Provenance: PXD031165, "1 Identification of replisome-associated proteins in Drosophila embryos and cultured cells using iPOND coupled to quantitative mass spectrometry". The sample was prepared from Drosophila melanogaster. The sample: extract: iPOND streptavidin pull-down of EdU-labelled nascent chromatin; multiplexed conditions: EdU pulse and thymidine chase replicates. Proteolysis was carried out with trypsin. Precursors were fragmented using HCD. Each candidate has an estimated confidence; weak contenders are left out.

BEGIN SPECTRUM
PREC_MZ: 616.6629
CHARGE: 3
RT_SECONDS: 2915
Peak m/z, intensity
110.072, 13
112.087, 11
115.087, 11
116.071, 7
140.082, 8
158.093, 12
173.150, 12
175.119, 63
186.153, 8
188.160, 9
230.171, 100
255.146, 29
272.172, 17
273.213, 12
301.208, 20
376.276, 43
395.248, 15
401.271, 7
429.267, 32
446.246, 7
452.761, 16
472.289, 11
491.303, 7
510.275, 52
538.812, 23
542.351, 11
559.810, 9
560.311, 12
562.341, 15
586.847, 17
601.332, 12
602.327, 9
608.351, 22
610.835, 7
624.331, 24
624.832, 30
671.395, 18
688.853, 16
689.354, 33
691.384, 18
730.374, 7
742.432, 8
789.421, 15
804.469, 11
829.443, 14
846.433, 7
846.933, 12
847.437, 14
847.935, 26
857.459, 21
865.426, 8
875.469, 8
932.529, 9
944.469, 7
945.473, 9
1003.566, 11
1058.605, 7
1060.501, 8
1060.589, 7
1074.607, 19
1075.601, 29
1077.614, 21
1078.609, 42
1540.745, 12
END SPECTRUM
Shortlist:
* (tmt)-K(tmt)SDDDVEEVTPR	99%
Calculated mass: 1846.9678 Da; Share of listed intensity explained: 40%; Bonds covered: 8 of 11; Protein match: DNA topoisomerase 2 (Top2, P15348); Order taken from the database: K1-D3, V9-T10
Marked peaks: 230.171 [intact tag] | 175.119 [y1] | 510.275 [b5^2] | 624.832 [b7^2 13C] | 255.146 [y2-NH3] | 624.331 [b7^2] | 272.172 [y2] | 452.761 [b4^2] | 688.853 [b8^2] | 395.248 [b3^2] | 829.443 [y7] | 560.311 [b6^2 13C] | 158.093 [y1-NH3] | 601.332 [y5] | 112.087 [R-NH3 immonium] | 472.289 [y4] | 559.810 [b6^2] | 944.469 [y8] | 730.374 [y6]